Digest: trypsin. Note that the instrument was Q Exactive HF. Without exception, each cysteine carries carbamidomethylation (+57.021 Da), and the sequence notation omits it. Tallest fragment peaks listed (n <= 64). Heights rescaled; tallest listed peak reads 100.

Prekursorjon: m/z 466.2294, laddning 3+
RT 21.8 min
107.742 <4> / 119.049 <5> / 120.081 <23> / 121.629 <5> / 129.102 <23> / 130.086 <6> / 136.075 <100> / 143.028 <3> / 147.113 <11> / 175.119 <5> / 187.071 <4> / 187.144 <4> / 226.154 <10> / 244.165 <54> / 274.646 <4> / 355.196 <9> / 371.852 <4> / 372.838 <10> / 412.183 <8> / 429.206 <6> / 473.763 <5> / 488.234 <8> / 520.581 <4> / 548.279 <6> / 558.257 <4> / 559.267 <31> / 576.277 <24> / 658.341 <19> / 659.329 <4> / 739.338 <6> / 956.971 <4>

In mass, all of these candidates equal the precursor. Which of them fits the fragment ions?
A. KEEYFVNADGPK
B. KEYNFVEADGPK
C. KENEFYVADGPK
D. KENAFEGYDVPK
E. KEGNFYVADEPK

KEGNFYVADEPK, option E. Ion matches (b and y): 2 for A, 2 for B, 2 for C, 2 for D and 8 for E.

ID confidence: firm
Ion assignments:
| m/z | ion |
|---|---|
| 147.11 | y1 |
| 244.17 | y2 |
| 488.23 | y4 |
| 559.27 | y5 |
| 658.34 | y6 |
| 429.21 | b4 |
| 576.28 | b5 |
| 739.34 | b6 |
| 129.10 | y1-H2O |
| 130.09 | y1-NH3 |
| 226.15 | y2-H2O |
| 355.20 | y3-H2O |
| 412.18 | b4-NH3 |
| 548.28 | a5 |
| 187.07 | internal EG |
| 120.08 | Imm-F |
| 136.08 | Imm-Y |